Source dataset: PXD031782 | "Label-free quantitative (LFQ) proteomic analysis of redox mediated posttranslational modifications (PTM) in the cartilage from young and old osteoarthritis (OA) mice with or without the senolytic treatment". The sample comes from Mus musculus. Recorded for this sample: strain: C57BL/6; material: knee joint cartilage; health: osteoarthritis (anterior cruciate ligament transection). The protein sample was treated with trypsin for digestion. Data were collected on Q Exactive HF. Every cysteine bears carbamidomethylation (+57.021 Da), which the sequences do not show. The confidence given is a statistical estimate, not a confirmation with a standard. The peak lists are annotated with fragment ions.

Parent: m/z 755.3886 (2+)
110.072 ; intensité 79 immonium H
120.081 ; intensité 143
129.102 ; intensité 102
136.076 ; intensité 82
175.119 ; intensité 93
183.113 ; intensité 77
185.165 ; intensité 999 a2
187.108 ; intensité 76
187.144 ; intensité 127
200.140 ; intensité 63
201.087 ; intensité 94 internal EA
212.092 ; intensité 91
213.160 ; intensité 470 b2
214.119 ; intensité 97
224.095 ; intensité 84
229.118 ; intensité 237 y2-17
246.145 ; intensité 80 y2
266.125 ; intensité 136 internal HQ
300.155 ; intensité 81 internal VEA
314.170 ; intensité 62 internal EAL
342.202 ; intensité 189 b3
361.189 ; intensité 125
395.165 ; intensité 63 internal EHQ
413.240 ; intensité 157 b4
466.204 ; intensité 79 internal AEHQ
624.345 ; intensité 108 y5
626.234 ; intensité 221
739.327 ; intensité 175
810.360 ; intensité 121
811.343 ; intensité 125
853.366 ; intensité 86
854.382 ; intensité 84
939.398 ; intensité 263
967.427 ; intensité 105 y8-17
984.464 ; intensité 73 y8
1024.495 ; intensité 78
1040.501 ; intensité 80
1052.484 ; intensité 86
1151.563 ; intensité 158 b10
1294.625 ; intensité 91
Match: LVEALCAEHQINL
Conf.: 0.99
Molecular formula: C65H108N18O21S
Theoretical neutral mass: 1508.7657 Da
Explained intensity: 55%
Protein: Small ribosomal subunit protein eS12 (Rps12, P63323)
Protein positions: 64-76
Taxon: Mus musculus
Observed mass: 1508.763 Da
Specificity: one end was not made by the enzyme